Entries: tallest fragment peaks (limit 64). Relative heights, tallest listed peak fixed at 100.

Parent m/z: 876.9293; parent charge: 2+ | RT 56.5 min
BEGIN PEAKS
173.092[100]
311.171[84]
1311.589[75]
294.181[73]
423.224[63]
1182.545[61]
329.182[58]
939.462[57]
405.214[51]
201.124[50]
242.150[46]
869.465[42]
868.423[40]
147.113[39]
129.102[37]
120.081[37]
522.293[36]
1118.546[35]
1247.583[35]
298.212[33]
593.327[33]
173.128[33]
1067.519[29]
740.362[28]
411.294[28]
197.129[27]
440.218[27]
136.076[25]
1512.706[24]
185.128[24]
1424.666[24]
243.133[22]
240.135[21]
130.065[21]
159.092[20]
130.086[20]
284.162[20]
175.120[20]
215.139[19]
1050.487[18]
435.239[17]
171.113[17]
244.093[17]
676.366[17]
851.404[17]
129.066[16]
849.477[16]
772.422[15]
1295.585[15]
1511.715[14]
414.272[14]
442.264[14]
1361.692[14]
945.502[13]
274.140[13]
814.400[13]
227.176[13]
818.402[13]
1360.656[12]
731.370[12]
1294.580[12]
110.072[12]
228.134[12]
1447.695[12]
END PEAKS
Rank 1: GALSLEDQAQM(ox)AVEFK
P(correct): 0.99
Calculated monoisotopic mass: 1751.8400 Da
Precursor mass error: +2.3 ppm
Share of listed intensity explained: 69%
Backbone bonds with an ion: 14 of 15
Protein match: Hyaluronidase-1 (HYAL1, Q12794)
Position in protein: 402-417
Protein's organism: Homo sapiens
Annotated peaks:
imm F 120.08
b2+ 129.07
y1-H2O+ 129.10
y1-NH3+ 130.09
y1+ 147.11
AV internal 171.11
LS-CO internal 173.13
AL internal 185.13
LS internal 201.12
LE-CO internal 215.14
b3+ 242.15
LE internal 243.13
DQ internal 244.09
y2+ 294.18
b4-H2O+ 311.17
b4+ 329.18
y3-H2O+ 405.21
a5+ 414.27
y3+ 423.22
b5+ 442.26
y4+ 522.29
y5+ 593.33
y6-CH4SO+ 676.37
y6+ 740.36
b8+ 814.40
y7-NH3+ 851.40
y7+ 868.42
y8+ 939.46
y9-NH3+ 1050.49
y9+ 1067.52
y10-CH4SO+ 1118.55
y10+ 1182.55
y11-CH4SO+ 1247.58
y11+ 1311.59
y12+ 1424.67
y13+ 1511.72
y13+ isotope 1512.71

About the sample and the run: Biological source: Homo sapiens. Protease: trypsin. Dissociation method: HCD.